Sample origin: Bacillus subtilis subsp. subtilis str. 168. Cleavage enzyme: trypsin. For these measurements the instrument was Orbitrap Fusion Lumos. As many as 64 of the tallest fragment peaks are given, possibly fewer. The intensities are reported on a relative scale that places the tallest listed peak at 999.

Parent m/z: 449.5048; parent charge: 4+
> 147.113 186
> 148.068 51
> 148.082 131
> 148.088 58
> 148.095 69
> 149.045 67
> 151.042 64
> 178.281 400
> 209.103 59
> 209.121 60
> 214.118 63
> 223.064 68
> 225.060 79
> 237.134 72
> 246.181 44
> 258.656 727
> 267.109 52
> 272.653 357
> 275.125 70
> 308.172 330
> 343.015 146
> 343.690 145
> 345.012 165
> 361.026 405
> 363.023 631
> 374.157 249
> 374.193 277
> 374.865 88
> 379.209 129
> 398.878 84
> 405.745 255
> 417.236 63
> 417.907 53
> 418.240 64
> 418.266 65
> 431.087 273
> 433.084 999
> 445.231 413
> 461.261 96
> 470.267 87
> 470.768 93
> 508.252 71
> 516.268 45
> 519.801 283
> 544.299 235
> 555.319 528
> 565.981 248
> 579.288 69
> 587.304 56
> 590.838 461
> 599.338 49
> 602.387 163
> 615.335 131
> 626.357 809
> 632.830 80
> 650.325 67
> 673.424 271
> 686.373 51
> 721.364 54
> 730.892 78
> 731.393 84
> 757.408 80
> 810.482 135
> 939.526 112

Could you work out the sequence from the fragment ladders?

The 4+ precursor ion, m/z 449.5048, has neutral mass 1793.990 Da.

y series, read from the C-terminus, starting from water plus a proton (19.018):
y1 147.113: +128.095 = K
y2 246.181: +99.068 = V
y4 418.266: +172.085 = possibly A + T (order not shown)
y6 602.387: +184.121 = possibly A + L/I (order not shown)
y7 673.424: +71.037 = A
y8 810.482: +137.058 = H
y9 939.526: +129.044 = E
Gap between the last y ion and the whole peptide (MH+): 855.47 = a stretch of undetermined residues

Beginning at a proton (1.007), read the b ions from the N-terminus:
b2 237.134: +236.127 = possibly H + V (order not shown)
b3 374.193: +137.059 = H
b4 445.231: +71.038 = A
b5 544.299: +99.068 = V
b6 615.335: +71.036 = A
b7 686.373: +71.038 = A
b8 757.408: +71.035 = A

Across the two ladders, b 757.408 to the complement of y 939.526: 99.07 = V

Partial sequence: [236.127]HAVAAAVEHA[184.121][172.085]VK.

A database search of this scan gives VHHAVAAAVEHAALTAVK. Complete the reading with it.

236.127: VH, 236.127 by calculation
184.121: AL, 184.121 by calculation
172.085: TA, 172.085 by calculation
The peptide's calculated mass is 1793.990 Da.

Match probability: 0.99
Assigned peaks: 147.113 -> y1, 209.103 -> HA internal, 214.118 -> AAA internal, 237.134 -> b2, 246.181 -> y2, 267.109 -> EH internal, 272.653 -> b5 2+, 275.125 -> HH internal, 308.172 -> b6 2+, 343.690 -> b7 2+, 374.193 -> b3, 374.865 -> b11 3+, 379.209 -> b8 2+, 405.745 -> y8 2+, 417.236 -> a4, 417.907 -> y13 3+, 418.240 -> y13 3+ isotope, 418.266 -> y4, 445.231 -> b4, 461.261 -> y9-H2O 2+, 470.267 -> y9 2+, 470.768 -> y9 2+ isotope, 519.801 -> y10 2+, 544.299 -> b5, 555.319 -> y11 2+, 565.981 -> y17 3+, 590.838 -> y12 2+, 602.387 -> y6, 615.335 -> b6, 626.357 -> y13 2+, 632.830 -> b13 2+, 673.424 -> y7, 686.373 -> b7, 730.892 -> b15-H2O 2+, 731.393 -> b15-H2O 2+ isotope, 757.408 -> b8, 810.482 -> y8, 939.526 -> y9